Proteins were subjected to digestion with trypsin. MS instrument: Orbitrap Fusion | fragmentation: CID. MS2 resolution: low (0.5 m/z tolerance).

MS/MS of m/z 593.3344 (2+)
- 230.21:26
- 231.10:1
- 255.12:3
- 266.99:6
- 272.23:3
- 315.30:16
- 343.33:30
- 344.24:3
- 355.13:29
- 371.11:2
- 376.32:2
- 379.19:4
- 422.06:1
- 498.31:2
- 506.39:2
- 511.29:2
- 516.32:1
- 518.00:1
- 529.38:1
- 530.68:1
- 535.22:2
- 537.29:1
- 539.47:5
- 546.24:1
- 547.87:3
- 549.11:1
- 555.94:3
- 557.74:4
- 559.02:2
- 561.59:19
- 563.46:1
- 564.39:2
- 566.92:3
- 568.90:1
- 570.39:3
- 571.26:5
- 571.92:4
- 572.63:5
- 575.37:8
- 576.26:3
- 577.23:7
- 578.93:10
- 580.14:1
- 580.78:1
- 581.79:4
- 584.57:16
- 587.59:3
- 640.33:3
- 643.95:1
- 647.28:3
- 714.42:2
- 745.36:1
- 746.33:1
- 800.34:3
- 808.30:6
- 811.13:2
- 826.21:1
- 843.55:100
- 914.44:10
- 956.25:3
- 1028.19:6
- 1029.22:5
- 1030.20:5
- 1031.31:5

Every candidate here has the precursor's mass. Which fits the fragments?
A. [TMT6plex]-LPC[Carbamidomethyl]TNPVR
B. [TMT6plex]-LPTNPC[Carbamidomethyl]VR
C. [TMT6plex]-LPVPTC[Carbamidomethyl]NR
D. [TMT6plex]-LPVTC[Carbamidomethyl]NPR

(D)
For the b and y ions, the match counts are 5 for A, 4 for B, 6 for C and 11 for D.

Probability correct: 0.99
Ions assigned: {"255.12": "y_2-NH3", "272.23": "y_2", "315.30": "a_1", "343.33": "b_1", "539.47": "b_3", "584.57": "parent-H2O(2+)", "640.33": "b_4", "647.28": "y_5", "800.34": "b_5", "843.55": "y_7", "914.44": "b_6"}